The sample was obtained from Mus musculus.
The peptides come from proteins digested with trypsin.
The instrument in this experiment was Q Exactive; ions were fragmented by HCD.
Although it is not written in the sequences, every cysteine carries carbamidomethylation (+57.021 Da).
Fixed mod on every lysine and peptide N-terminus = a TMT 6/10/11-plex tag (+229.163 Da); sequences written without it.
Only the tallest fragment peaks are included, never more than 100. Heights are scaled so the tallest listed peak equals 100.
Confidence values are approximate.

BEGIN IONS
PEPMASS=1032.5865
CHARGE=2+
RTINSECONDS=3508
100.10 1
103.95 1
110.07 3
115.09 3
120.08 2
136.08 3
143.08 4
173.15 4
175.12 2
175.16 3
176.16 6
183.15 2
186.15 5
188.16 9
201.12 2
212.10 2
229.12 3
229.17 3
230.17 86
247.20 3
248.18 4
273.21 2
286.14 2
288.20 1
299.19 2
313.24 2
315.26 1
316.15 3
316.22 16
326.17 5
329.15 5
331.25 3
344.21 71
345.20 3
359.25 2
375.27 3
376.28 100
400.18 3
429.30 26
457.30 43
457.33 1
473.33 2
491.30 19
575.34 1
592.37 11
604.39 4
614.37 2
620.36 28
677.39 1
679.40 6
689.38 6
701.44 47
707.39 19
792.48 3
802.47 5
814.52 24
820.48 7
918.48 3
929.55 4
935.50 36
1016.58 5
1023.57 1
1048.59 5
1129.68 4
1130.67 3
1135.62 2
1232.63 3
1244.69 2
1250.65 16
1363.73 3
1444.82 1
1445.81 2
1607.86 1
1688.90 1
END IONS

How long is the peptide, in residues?
14 residues in total.

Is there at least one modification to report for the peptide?
None.

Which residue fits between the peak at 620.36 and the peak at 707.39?
The match is serine (S): gap 87.03, residue mass 87.03.

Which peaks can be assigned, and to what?
376.28,y1
491.30,y2
604.39,y3
701.44,y4
814.52,y5
929.55,y6
1016.58,y7
1129.68,y8
1244.69,y9
679.40,y10^2
1444.82,y11
1607.86,y12
344.21,b1
457.30,b2
620.36,b3
707.39,b4
820.48,b5
935.50,b6
1048.59,b7
1135.62,b8
1250.65,b9
1363.73,b10
1688.90,b13
359.25,y1-17
689.38,b4-18
802.47,b5-18
918.48,b6-17
1232.63,b9-18
316.22,a1
429.30,a2
592.37,a3
792.48,a5
1023.57,precursor-18^2
201.12,int SL
229.12,int LD
316.15,int SLD
326.17,int DLP
136.08,imm. Y
230.17,tag ion
1445.81,y11 M+1

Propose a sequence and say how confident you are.
* NLYSLDLSDLPLDK (prob. 0.99)

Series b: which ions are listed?
b1, b2, b3, b4, b5, b6, b7, b8, b9, b10 and b13.

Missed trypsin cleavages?
Missed cleavages: none.